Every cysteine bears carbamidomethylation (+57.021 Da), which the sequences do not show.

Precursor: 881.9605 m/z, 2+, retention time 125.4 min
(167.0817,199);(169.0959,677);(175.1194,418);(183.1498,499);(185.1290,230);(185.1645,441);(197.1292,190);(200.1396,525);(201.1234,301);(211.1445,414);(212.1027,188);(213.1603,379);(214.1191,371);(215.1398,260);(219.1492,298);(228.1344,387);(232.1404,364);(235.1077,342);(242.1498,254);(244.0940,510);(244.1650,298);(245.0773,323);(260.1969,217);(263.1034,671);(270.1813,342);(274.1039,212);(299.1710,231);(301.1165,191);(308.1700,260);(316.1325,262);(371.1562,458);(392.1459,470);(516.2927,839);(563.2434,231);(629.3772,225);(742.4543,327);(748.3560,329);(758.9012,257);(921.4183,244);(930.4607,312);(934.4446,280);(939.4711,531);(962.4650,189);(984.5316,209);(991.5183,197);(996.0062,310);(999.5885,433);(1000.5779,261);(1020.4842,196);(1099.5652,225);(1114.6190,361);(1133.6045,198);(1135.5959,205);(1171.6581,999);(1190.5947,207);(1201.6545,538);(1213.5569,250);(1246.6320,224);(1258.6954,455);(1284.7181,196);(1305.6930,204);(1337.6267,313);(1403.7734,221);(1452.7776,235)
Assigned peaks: y1 (175.1194), y4 (516.2927), y5 (629.3772), y6 (742.4543), y9 (999.5885), y10 (1114.6190), y11 (1201.6545), y14(2+) (758.9012), y14-64 (1452.7776), a2 (219.1492)
Ranked matches: {"VFPAM(ox)SDGTVLLPFPR": 0.99}
Modified residues: oxidation on M5; Formula: C82H127N19O22S; Calculated monoisotopic mass: 1761.9124 Da; Matched intensity: 18%; Backbone bonds with an ion: 8 of 15; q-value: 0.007; Source protein: Trans-aconitate methyltransferase (tam, Q1LH92); Organism: Cupriavidus metallidurans

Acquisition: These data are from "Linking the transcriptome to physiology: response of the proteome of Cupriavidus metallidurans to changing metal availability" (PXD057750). Sample from Cupriavidus metallidurans CH34. The sample: medium: Tris-buffered mineral salt medium with sodium gluconate. enzyme=trypsin. Run on Orbitrap Exploris 480, fragmented with HCD.